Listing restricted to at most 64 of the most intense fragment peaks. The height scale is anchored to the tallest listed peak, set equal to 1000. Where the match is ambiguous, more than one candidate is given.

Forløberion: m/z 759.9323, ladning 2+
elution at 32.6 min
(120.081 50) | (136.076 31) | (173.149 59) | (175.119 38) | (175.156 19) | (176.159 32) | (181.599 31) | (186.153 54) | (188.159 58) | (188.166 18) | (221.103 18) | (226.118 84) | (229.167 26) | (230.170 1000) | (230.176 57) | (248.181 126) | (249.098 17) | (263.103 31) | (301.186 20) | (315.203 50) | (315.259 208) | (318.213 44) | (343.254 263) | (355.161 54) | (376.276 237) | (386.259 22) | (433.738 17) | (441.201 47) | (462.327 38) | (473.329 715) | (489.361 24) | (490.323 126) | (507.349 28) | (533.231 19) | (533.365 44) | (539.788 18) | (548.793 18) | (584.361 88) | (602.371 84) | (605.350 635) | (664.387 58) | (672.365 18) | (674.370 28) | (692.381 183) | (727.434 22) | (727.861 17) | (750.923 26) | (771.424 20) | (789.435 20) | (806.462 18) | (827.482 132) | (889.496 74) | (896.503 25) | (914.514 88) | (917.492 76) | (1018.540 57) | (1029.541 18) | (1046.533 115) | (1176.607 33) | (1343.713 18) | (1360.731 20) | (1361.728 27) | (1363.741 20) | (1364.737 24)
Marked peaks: 120.081 (F immonium), 226.118 (PQ internal), 230.170 (tag ion), 263.103 (FD internal), 315.259 (a_1), 343.254 (b_1), 355.161 (PQE internal), 376.276 (y_1), 462.327 (a_2), 473.329 (y_2), 490.323 (b_2), 584.361 (y_3-H2O), 602.371 (y_3), 605.350 (b_3), 664.387 (a_4), 674.370 (b_4-H2O), 692.381 (b_4), 750.923 (precursor-H2O^2), 771.424 (b_5-H2O), 789.435 (b_5), 827.482 (y_5), 889.496 (a_6), 896.503 (y_6-H2O), 914.514 (y_6), 917.492 (b_6), 1018.540 (a_7), 1029.541 (y_7), 1046.533 (b_7), 1176.607 (y_8)
Top hit: (+229.16)-LFDSPQEPK(+229.16), secure, 99%
Modifications: a TMT 6/10/11-plex tag on the N-terminus and a TMT 6/10/11-plex tag on K9; Chemical formula: C64[13C]8H113N13[15N]2O20; Precursor error: +0.3 ppm; Backbone bonds with an ion: 8 of 8; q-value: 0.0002; Protein: DENN domain containing 4C (Dennd4c, A0ABK0L1E9); Residues: 718-726; Protein's organism: Rattus norvegicus; Stretches of unproven order: none

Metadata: Sample organism: Rattus norvegicus. Conditions of this sample: material: whole brain. Protease for the digest: trypsin. The spectra come from Orbitrap Fusion, and fragmentation was by HCD.